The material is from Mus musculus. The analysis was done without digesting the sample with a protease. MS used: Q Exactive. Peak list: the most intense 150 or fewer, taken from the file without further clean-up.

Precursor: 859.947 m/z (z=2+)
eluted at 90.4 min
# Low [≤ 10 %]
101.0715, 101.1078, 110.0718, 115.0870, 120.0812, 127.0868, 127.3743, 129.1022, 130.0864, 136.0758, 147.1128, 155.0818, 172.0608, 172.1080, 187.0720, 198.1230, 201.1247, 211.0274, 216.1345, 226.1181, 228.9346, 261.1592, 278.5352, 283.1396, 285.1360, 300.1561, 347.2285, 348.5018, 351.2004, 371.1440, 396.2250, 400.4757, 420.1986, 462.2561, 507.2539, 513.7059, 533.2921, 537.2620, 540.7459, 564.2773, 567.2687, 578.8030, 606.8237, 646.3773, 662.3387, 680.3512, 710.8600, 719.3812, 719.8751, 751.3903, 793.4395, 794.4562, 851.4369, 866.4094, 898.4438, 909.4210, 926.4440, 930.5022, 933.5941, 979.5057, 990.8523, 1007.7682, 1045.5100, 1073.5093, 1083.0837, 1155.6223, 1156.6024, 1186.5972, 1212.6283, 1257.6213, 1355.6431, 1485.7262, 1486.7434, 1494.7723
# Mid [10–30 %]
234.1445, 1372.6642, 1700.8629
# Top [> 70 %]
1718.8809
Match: [-17.0265]-QLGPQGPQHFIADLSK - confident, 99%
Formula: C78H119N21O23 | Monoisotopic mass: 1717.8788 Da | Source protein: Gastrin (Gast, P48757) | Taxon: Mus musculus
Explained peaks: 147.1128 = y1, 234.1445 = y2, 347.2285 = y3, 462.2561 = y4, 533.2921 = y5, 646.3773 = y6, 793.4395 = y7, 930.5022 = y8, 1155.6223 = y10, 1212.6283 = y11, 606.8237 = y11 2+, 719.3812 = y13 2+, 1494.7723 = y14, 507.2539 = b5, 564.2773 = b6, 926.4440 = b9, 1073.5093 = b10, 537.2620 = b10 2+, 1186.5972 = b11, 1257.6213 = b12, 1372.6642 = b13, 1485.7262 = b14, 129.1022 = y1-H2O, 130.0864 = y1-NH3, 216.1345 = y2-H2O, 662.3387 = y12-NH3 2+, 710.8600 = y13-NH3 2+, 909.4210 = b9-NH3, 1355.6431 = b13-NH3, 851.4369 = precursor-NH3 2+, 1718.8809 = precursor, 127.0868 = int(GP-CO), 155.0818 = int(GP), 187.0720 = int(AD), 198.1230 = int(PQ-CO), 201.1247 = int(LS), 226.1181 = int(PQ), 261.1592 = int(FI), 283.1396 = int(GPQ), 285.1360 = int(HF), 300.1561 = int(IAD), 396.2250 = int(LGPQ), 420.1986 = int(GPQH), 101.0715 = immonium Q, 101.1078 = immonium K, 110.0718 = immonium H, 120.0812 = immonium F